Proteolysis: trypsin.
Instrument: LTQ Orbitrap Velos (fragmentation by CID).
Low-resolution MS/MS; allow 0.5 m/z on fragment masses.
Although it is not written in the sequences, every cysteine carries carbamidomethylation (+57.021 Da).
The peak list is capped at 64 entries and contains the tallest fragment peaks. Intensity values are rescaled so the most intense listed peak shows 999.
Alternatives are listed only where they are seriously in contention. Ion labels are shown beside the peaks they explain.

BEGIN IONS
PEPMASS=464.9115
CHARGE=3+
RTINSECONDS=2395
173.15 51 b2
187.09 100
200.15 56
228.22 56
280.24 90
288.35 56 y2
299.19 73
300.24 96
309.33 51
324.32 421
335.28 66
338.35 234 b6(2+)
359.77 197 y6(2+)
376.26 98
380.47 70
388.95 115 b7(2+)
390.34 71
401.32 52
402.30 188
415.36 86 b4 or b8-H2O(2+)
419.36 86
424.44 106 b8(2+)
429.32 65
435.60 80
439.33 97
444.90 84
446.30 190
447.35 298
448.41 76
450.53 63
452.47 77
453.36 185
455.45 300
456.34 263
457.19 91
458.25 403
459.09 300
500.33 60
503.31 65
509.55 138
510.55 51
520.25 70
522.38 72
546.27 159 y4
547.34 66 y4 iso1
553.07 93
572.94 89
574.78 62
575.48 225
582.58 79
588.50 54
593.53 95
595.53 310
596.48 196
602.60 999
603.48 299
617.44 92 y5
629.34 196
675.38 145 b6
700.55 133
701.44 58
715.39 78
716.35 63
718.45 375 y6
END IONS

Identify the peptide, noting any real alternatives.
GDKNFITAEELR
Certainty: 95%

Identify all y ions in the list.
y2, y4, y5 and y6.

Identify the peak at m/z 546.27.
The identity of the m/z 546.27 peak is y4: the last 4 residues (EELR), charge 1+.

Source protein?
Alpha-actinin-4 (ACTN4, O43707), residues 857 to 868.

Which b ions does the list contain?
b2, b6, b7 and b8.